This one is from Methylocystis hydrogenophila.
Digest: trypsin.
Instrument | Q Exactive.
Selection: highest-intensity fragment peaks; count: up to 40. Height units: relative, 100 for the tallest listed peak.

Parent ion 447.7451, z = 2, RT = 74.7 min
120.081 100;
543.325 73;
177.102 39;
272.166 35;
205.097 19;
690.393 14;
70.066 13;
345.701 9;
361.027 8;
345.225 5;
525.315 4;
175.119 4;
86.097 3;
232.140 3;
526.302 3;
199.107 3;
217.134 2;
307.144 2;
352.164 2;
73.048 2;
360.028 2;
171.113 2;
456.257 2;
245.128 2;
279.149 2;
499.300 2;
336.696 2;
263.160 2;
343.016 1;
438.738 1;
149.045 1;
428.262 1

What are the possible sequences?
GFFPTLGR
Chance of being right: 0.98
Other candidates: n/a

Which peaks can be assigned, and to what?
175.12	y1 +R
232.14	y2 +G
345.23	y3 +L
543.33	y5 +PT
272.17	y5^2
690.39	y6 +F
345.70	y6^2
205.10	b2 +GF
352.16	b3 +F
428.26	y4-H2O
525.32	y5-H2O
526.30	y5-NH3
263.16	y5-H2O^2
336.70	y6-H2O^2
177.10	a2
438.74	prec-H2O^2
171.11	internal LG
199.11	internal PT
217.13	internal FP-CO
245.13	internal FP
70.07	immonium P
86.10	immonium L/I
120.08	immonium F

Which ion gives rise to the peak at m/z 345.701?
The peak at m/z 345.701 comes from y6^2, that is, the last 6 residues (FPTLGR), charge 2+.

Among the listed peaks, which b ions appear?
b2 and b3.

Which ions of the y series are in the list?
y1, y2, y3, y5 and y6.

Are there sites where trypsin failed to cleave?
Zero missed sites.